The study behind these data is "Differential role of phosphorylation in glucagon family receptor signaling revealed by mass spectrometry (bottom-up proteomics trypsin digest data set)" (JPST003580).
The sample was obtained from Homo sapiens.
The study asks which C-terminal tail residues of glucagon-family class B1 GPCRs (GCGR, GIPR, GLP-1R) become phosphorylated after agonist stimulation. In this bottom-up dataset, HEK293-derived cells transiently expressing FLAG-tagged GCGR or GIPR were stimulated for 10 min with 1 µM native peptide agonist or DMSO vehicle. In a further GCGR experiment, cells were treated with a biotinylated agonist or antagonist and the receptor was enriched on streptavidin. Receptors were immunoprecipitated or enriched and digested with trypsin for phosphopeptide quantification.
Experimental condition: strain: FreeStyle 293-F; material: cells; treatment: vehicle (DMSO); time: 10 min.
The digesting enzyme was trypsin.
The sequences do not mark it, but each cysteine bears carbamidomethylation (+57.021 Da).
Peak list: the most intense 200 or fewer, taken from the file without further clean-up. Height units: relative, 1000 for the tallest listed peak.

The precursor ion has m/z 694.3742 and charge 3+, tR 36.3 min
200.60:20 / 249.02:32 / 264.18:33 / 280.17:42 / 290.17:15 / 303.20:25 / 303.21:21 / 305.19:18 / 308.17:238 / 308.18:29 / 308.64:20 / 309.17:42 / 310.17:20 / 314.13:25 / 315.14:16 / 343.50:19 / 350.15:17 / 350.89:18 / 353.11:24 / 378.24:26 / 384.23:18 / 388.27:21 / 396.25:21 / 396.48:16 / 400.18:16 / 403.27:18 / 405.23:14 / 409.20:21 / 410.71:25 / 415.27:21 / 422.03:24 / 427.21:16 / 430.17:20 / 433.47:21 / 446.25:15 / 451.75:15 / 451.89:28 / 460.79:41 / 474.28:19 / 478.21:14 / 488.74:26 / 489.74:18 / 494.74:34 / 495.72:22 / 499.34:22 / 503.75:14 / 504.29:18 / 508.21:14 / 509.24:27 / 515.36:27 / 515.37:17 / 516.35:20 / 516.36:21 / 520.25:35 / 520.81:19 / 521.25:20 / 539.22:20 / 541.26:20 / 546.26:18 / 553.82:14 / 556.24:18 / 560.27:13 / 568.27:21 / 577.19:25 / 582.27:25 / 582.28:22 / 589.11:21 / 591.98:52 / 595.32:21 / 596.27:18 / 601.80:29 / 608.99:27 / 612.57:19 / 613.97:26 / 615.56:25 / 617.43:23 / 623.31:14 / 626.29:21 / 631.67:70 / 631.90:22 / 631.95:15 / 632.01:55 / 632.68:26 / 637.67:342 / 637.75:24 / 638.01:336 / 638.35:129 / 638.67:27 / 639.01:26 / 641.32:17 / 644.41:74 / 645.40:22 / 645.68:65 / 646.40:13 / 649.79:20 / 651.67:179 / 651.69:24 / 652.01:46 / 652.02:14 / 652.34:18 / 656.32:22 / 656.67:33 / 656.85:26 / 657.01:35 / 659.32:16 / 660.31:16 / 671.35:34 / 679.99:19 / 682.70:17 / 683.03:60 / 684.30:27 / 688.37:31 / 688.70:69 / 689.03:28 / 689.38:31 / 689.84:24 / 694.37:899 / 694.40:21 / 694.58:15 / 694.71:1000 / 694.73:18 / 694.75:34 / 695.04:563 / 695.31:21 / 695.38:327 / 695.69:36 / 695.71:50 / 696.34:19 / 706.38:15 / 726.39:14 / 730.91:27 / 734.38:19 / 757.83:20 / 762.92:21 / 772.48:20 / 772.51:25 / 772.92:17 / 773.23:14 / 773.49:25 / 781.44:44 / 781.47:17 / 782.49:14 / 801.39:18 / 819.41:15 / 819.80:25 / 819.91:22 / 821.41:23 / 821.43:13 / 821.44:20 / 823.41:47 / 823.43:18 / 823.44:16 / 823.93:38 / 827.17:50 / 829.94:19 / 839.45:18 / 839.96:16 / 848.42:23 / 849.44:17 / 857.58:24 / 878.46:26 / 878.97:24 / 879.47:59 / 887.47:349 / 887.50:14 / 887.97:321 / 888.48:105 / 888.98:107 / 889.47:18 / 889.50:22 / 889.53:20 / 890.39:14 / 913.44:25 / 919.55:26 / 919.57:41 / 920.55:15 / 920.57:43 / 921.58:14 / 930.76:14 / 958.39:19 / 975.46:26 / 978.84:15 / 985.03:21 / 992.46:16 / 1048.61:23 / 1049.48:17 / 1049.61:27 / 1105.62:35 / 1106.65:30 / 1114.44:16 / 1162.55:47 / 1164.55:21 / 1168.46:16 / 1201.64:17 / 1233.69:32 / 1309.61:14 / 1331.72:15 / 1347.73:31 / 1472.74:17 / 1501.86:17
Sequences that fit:
1. LGHPDTLNQGEFKELVRK: secure
Mods: none
Elemental formula: C92H149N27O28
Mass error: -2.8 ppm
Share of listed intensity explained: 61%
Backbone bonds with an ion: 14 of 17
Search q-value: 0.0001
Species: Homo sapiens
Precursor neutral mass: 2080.101 Da
Residues the ladder does not order: L1-G2, L15-V16, R17-K18
Peak annotations:
280.17,a3+
303.21,y2+
308.17,b3+
314.13,int(PDT)
350.15,int(HPD)
378.24,y6-NH3++
405.23,b4+
488.74,b9++
515.36,y4+
520.25,b5+
521.25,b5+ M+1
541.26,int(PDTLN)
591.98,y15+++
637.67,y16+++
638.01,y16+++ M+1
638.35,y16+++ M+2
644.41,y5+
688.37,prec-H2O+++
688.70,prec-NH3+++
689.03,prec-NH3+++ M+1
694.37,prec+++
694.71,prec+++ M+1
695.04,prec+++ M+2
695.38,prec+++ M+3
706.38,a7+
730.91,y12++
734.38,b7+
772.51,y6+
772.92,y13-NH3++
781.44,y13++
829.94,y14-H2O++
848.42,b8+
878.46,y15-H2O++
878.97,y15-H2O++ M+1
887.47,y15++
887.97,y15++ M+1
888.48,y15++ M+2
888.98,y15++ M+3
919.57,y7+
920.57,y7+ M+1
921.58,y7+ M+2
1048.61,y8+
1049.61,y8+ M+1
1105.62,y9+
1162.55,b11+
1233.69,y10+
1309.61,b12+
1347.73,y11+